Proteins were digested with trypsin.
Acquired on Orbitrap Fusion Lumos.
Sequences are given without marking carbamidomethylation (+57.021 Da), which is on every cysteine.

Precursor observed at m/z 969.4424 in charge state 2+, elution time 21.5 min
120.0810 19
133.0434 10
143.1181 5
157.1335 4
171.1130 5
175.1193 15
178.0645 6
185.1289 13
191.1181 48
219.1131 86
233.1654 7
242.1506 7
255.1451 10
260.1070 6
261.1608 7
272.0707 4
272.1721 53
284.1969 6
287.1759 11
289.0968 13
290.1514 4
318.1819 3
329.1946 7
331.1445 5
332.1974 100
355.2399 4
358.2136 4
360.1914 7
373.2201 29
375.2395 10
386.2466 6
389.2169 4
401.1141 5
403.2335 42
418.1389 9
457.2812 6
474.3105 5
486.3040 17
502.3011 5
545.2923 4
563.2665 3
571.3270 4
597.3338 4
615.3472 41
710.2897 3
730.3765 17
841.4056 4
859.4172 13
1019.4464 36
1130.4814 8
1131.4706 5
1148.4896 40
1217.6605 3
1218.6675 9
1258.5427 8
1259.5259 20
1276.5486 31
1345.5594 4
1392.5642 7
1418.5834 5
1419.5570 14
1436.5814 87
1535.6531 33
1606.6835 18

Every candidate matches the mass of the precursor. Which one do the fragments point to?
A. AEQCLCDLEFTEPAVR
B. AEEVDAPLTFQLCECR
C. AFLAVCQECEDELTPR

C, namely AFLAVCQECEDELTPR. Counting the matched b and y ions gives 2 for A, 1 for B and 17 for C.

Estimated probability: 99%
Peak annotations: 175.1193 (y1) | 272.1721 (y2) | 373.2201 (y3) | 486.3040 (y4) | 615.3472 (y5) | 730.3765 (y6) | 859.4172 (y7) | 1019.4464 (y8) | 1148.4896 (y9) | 1276.5486 (y10) | 1436.5814 (y11) | 1535.6531 (y12) | 1606.6835 (y13) | 219.1131 (b2) | 332.1974 (b3) | 403.2335 (b4) | 502.3011 (b5) | 255.1451 (y2-NH3) | 597.3338 (y5-H2O) | 841.4056 (y7-H2O) | 1130.4814 (y9-H2O) | 1131.4706 (y9-NH3) | 1258.5427 (y10-H2O) | 1259.5259 (y10-NH3) | 1419.5570 (y11-NH3) | 191.1181 (a2) | 375.2395 (a4) | 474.3105 (a5) | 143.1181 (internal AV-CO) | 157.1335 (internal LA-CO) | 171.1130 (internal AV) | 185.1289 (internal LA) | 233.1654 (internal FL-CO) | 260.1070 (internal VC) | 261.1608 (internal FL) | 284.1969 (internal LAV) | 289.0968 (internal CQ) | 331.1445 (internal AVC) | 418.1389 (internal CQE) | 120.0810 (immonium F) | 133.0434 (immonium C(cam))